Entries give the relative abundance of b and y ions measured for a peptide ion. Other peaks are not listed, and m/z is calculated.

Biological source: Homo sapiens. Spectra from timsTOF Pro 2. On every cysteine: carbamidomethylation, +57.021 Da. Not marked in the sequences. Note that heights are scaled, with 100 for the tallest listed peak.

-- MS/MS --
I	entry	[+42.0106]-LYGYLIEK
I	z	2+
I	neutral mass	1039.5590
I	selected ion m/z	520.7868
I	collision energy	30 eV
276.16 [100] "y2"
389.24 [53] "y3"
502.32 [62] "y4"
539.25 [61] "b4"
652.33 [47] "b5"
665.39 [99] "y5"
765.42 [85] "b6"
894.46 [88] "b7"

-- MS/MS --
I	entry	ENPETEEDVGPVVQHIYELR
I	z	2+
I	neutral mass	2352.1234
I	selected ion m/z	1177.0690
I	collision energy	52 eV
341.15 [93] "b3"
580.31 [42] "y4"
693.39 [7] "y5"
829.32 [50] "b7"
830.45 [51] "y6"
958.51 [100] "y7"
1043.42 [32] "b9"
1100.44 [34] "b10"
1253.70 [39] "y10"
1310.72 [56] "y11"

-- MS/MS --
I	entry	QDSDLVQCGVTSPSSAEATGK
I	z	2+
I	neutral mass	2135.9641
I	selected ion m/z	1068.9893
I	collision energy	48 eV
305.18 [66] "y3"
376.22 [67] "y4"
559.24 [64] "b5"
658.30 [100] "b6"
663.33 [100] "y7"
786.36 [71] "b7"
847.42 [74] "y9"
934.45 [70] "y10"
946.39 [63] "b8"
1035.50 [40] "y11"
1102.48 [81] "b10"
1191.59 [67] "y13"
1351.62 [40] "y14"

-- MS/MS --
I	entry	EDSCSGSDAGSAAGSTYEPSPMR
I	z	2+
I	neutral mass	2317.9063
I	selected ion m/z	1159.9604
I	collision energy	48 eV
245.08 [84] "b2"
492.14 [59] "b4"
587.30 [67] "y5"
716.34 [75] "y6"
838.25 [40] "b8"
879.40 [100] "y7"
909.29 [69] "b9"
966.31 [69] "b10"
1053.34 [25] "b11"
1124.38 [53] "b12"
1124.50 [31] "y10"
1195.42 [38] "b13"
1195.54 [70] "y11"
1440.52 [49] "b16"

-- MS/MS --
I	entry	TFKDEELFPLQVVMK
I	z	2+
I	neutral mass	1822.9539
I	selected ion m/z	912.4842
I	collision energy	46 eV
278.15 [94] "y2"
476.29 [76] "y4"
492.25 [53] "b4"
750.33 [100] "b6"
814.49 [58] "y7"
863.41 [66] "b7"
961.55 [90] "y8"
1010.48 [17] "b8"
1074.64 [43] "y9"

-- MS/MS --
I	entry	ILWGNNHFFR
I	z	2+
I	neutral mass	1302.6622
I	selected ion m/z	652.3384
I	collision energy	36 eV
322.19 [100] "y2"
469.26 [73] "y3"
720.36 [55] "y5"
891.42 [72] "y7"
1077.50 [66] "y8"
1190.59 [55] "y9"

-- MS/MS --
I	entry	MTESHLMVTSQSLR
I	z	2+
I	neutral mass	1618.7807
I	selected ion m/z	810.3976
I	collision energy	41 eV
503.29 [100] "y4"
586.23 [80] "b5"
590.33 [52] "y5"
691.37 [63] "y6"
699.31 [55] "b6"
790.44 [79] "y7"
830.35 [69] "b7"
921.48 [87] "y8"
929.42 [24] "b8"
1030.47 [30] "b9"
1034.57 [66] "y9"
1258.66 [19] "y11"